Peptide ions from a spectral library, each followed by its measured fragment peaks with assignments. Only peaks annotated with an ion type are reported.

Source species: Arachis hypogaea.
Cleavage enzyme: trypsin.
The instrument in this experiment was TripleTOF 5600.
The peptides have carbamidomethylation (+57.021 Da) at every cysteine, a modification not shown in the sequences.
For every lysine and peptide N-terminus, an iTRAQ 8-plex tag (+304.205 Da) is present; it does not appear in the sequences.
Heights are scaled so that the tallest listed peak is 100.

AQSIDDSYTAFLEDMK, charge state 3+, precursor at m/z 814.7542
136.076(100) imm Y
376.245(14) b1
451.320(39) y1
504.300(11) b2
573.318(16) b3-H2O
591.339(21) b3
697.380(11) y3
704.435(13) b4
826.422(11) y4
939.506(12) y5
1003.501(13) b7-H2O
1021.507(14) b7
P(correct): 90%

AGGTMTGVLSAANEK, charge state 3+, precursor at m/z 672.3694
104.052(13) imm M
344.160(16) internal-SAAN
376.246(75) b1
433.267(23) b2
451.317(95) y1
490.293(31) b3
562.355(17) y2-H2O
563.347(15) a4
573.327(42) b4-H2O
580.372(13) y2
591.333(71) b4
694.408(34) y3
704.366(17) b5-H2O
748.417(13) y4-NH3
765.434(42) y4
805.415(14) b6-H2O
819.444(13) y5-NH3
823.433(31) b6
836.468(18) y5
862.434(39) b7-H2O
880.458(10) b7
923.515(29) y6
979.521(100) b8
1036.610(13) y7
1092.608(19) b9
1179.620(10) b10
P(correct): 99%